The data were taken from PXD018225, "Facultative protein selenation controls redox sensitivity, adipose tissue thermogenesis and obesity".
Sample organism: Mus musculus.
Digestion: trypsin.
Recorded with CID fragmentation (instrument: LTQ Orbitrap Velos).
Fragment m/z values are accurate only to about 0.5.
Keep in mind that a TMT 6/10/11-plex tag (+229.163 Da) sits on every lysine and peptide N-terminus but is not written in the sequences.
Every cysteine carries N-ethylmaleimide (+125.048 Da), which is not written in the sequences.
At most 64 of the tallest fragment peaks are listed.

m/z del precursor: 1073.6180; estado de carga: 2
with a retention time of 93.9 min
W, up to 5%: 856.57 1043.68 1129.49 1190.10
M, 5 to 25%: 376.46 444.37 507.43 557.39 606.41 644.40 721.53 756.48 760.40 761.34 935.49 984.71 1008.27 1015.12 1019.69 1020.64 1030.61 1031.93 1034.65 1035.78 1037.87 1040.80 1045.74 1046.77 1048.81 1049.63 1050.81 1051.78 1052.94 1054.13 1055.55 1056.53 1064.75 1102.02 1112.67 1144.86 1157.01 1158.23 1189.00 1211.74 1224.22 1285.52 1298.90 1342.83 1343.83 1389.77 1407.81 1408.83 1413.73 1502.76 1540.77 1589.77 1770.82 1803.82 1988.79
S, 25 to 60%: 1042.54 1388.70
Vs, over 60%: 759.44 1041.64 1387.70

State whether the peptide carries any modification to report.
No, there is none to report.

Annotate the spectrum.
376.46 (y1) | 444.37 (b2) | 507.43 (y2) | 557.39 (b3) | 606.41 (y3) | 644.40 (b4) | 721.53 (y4) | 759.44 (b5) | 760.40 (b5 13C) | 856.57 (b6) | 935.49 (y6) | 984.71 (b7) | 1034.65 (y7) | 1064.75 (parent-H2O²⁺) | 1112.67 (b8) | 1211.74 (b9) | 1387.70 (y10) | 1388.70 (y10 13C) | 1407.81 (b11-H2O) | 1408.83 (b11-NH3) | 1502.76 (y11) | 1540.77 (b12) | 1589.77 (y12) | 1770.82 (b14) | 1803.82 (y14)

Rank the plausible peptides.
LTLSDPQQVTLDVMK
Confidence: 99%

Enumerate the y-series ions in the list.
y1, y2, y3, y4, y6, y7, y10, y11, y12 and y14.

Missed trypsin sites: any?
No missed sites.

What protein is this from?
Lysine-specific demethylase 5A (Kdm5a, Q3UXZ9), residues 909 to 923.